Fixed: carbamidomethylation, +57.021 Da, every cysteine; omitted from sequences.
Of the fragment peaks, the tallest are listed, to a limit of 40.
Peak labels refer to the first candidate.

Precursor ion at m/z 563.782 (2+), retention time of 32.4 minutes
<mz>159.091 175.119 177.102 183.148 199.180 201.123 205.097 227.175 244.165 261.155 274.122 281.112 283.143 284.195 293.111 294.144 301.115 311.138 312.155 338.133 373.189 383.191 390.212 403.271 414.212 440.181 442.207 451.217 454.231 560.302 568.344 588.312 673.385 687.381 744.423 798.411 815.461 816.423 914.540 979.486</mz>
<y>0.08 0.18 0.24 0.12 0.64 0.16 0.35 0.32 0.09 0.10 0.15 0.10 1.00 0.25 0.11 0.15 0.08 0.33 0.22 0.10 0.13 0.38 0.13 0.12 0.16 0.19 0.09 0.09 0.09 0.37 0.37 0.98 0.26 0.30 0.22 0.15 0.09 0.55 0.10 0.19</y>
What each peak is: 390.212 y3; 588.312 y5; 687.381 y6; 816.423 y7; 979.486 y8; 311.138 b2; 440.181 b3; 373.189 y3-NH3; 798.411 y7-H2O; 283.143 a2; 293.111 int. YE; 442.207 int. PTGW; 159.091 imm(W)
Rank 1: FYEVPTGWK
Match confidence: high
Modified residues: none; Theoretical neutral mass: 1125.5495 Da; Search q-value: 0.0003; Precursor neutral mass: 1125.549 Da

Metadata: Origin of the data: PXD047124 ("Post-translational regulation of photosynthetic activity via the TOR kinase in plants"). Taxonomy: Nicotiana benthamiana. Conditions of this sample: material: leaf; treatment: biotin labelling; time: 2 h; extract: streptavidin enrichment of biotinylated proteins. For digestion, trypsin was used. Tandem mass spectra were obtained on Q Exactive by means of HCD fragmentation.